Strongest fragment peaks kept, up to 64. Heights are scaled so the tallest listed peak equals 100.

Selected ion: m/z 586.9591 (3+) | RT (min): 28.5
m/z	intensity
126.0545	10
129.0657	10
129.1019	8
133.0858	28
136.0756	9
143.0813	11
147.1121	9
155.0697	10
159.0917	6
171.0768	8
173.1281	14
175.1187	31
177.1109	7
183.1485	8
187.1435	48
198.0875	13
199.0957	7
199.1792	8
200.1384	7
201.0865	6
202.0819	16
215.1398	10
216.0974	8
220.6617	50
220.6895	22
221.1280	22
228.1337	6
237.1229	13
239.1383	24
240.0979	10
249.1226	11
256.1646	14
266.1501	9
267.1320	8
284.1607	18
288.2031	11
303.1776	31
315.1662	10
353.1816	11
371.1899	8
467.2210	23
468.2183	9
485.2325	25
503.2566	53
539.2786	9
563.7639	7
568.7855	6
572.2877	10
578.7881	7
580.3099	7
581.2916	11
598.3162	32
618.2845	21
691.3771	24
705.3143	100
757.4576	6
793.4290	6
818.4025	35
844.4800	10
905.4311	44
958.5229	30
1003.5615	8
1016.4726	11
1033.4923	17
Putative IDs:
  [Acetyl]-QISNLQQSISDAEQR: fairly confident, 85%
Calculated monoisotopic mass: 1757.8544 Da
Explained intensity: 55%
Backbone bonds with an ion: 13 of 14
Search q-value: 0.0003
Taxon: Homo sapiens
Observed mass: 1757.855 Da
Residues whose order the peaks leave open: A12-E13
Matched peaks:
126.0545	10	none
129.0657	10	none
129.1019	8	none
133.0858	28	none
136.0756	9	none
143.0813	11	a1
147.1121	9	none
155.0697	10	none
159.0917	6	none
171.0768	8	b1
173.1281	14	none
175.1187	31	y1
177.1109	7	none
183.1485	8	none
187.1435	48	none
198.0875	13	int QS-H2O
199.0957	7	none
199.1792	8	none
200.1384	7	int NL-CO
201.0865	6	int AE
202.0819	16	int SN
215.1398	10	none
216.0974	8	int QS
220.6617	50	none
220.6895	22	none
221.1280	22	none
228.1337	6	int NL
237.1229	13	none
239.1383	24	none
240.0979	10	none
249.1226	11	none
256.1646	14	a2
266.1501	9	b2-H2O
267.1320	8	b2-NH3
284.1607	18	b2
288.2031	11	none
303.1776	31	y2
315.1662	10	int ISN
353.1816	11	b3-H2O
371.1899	8	b3
467.2210	23	b4-H2O
468.2183	9	none
485.2325	25	b4
503.2566	53	y4
539.2786	9	none
563.7639	7	none
568.7855	6	none
572.2877	10	none
578.7881	7	none
580.3099	7	b5-H2O
581.2916	11	precursor-NH3³⁺
598.3162	32	b5
618.2845	21	y5
691.3771	24	none
705.3143	100	y6
757.4576	6	none
793.4290	6	none
818.4025	35	y7
844.4800	10	none
905.4311	44	y8
958.5229	30	none
1003.5615	8	none
1016.4726	11	y9-NH3
1033.4923	17	y9

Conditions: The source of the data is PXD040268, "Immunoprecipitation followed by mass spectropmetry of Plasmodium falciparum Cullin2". Species: Plasmodium falciparum 3D7. Saponin-isolated parasites lysed in NP-40 buffer, anti-HA immunoprecipitation with protein A/G beads, SDS elution, in-gel stacking, trypsin digestion; LC-MS/MS on Q Exactive HF with HCD fragmentation. Sample details: material: asexual blood-stage parasites (saponin-isolated); extract: anti-HA immunoprecipitate. Protein digestion was performed with trypsin. Setup: Q Exactive HF, HCD.